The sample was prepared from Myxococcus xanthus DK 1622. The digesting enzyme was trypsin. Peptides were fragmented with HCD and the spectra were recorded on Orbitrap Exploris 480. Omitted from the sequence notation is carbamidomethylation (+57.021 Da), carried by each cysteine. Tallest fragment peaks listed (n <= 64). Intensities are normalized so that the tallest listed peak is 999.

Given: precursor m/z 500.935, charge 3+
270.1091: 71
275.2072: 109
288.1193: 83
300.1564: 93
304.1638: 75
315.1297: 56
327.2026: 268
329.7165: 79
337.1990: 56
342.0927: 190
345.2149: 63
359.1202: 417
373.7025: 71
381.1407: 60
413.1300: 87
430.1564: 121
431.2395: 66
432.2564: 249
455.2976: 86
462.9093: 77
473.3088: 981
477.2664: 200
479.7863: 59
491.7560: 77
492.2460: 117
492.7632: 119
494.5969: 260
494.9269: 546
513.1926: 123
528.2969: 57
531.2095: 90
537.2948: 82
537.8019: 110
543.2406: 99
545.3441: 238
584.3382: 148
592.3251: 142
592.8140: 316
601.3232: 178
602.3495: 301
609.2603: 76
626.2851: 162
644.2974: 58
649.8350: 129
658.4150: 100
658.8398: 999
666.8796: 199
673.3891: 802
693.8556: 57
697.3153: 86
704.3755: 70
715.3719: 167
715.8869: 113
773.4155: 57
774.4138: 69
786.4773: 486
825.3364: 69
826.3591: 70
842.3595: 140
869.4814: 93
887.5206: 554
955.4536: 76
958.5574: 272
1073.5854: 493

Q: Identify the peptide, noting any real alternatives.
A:
1) ALDQDATLAEPTKK: very strong

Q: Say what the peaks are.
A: 658.8398 is y12++; 473.3088 is y4; 673.3891 is y6; 887.5206 is y8; 494.9269 is precursor-H2O+++; 1073.5854 is y10; 786.4773 is y7; 359.1202 is int. DQD; 592.8140 is y11-NH3++; 602.3495 is y5; 958.5574 is y9; 327.2026 is int. PTK; 601.3232 is y11++; 715.3719 is y13++; 584.3382 is y5-H2O; 592.3251 is y11-H2O++; 649.8350 is y12-H2O++; 430.1564 is int. DQDA; 275.2072 is y2; 543.2406 is b5; 300.1564 is b3; 697.3153 is b7-H2O; 455.2976 is y4-H2O; 288.1193 is int. DAT; 537.2948 is y10++; 270.1091 is int. DAT-H2O; 479.7863 is y9++; 528.2969 is y10-H2O++; 315.1297 is int. QDA; 337.1990 is y6++

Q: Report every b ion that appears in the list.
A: b3 and b5.

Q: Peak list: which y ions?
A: y2, y4, y5, y6, y7, y8, y9, y10, y11, y12 and y13.